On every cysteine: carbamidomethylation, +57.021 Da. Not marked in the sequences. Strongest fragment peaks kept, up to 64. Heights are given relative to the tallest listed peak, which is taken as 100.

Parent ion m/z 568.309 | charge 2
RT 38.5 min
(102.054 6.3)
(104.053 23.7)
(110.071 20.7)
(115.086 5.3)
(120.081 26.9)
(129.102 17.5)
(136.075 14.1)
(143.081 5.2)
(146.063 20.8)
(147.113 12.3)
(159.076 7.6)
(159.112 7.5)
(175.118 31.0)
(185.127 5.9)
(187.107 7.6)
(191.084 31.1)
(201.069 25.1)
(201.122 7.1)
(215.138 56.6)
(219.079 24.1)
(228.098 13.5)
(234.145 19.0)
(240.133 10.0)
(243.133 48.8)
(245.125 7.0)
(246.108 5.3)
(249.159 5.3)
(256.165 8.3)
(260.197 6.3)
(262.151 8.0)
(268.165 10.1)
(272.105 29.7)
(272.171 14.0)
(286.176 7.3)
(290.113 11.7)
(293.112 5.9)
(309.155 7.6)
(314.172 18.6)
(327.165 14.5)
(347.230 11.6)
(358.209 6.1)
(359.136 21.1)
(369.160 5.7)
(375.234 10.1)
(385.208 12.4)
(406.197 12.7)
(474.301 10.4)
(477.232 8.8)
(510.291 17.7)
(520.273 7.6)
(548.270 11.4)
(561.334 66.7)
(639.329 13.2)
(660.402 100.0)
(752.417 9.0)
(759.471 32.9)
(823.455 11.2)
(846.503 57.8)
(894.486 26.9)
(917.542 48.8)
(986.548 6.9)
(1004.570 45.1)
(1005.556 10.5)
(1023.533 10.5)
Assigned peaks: 175.118: y1, 262.151: y2, 375.234: y3, 474.301: y4, 561.334: y5, 660.402: y6, 759.471: y7, 846.503: y8, 917.542: y9, 1004.570: y10, 219.079: b2, 290.113: b3, 245.125: y2-NH3, 358.209: y3-NH3, 201.069: b2-H2O, 272.105: b3-H2O, 359.136: b4-H2O, 191.084: a2, 159.076: internal SA, 159.112: internal SV-CO, 187.107: internal SV, 201.122: internal IS, 228.098: internal SAS-H2O, 246.108: internal SAS, 268.165: internal SVV-H2O, 286.176: internal SVV, 104.053: immonium M
Call: MSASVVSVISR
ID confidence: 99%
PTMs: none | Elemental formula: C47H86N14O16S | Intensity explained: 56% | Cleavages seen: 10 of 10 | Precursor neutral mass: 1134.603 Da | Residues the ladder does not order: none

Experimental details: Experimental condition: run type: standard. Frag. method: HCD. These are synthetic peptides, not a digest.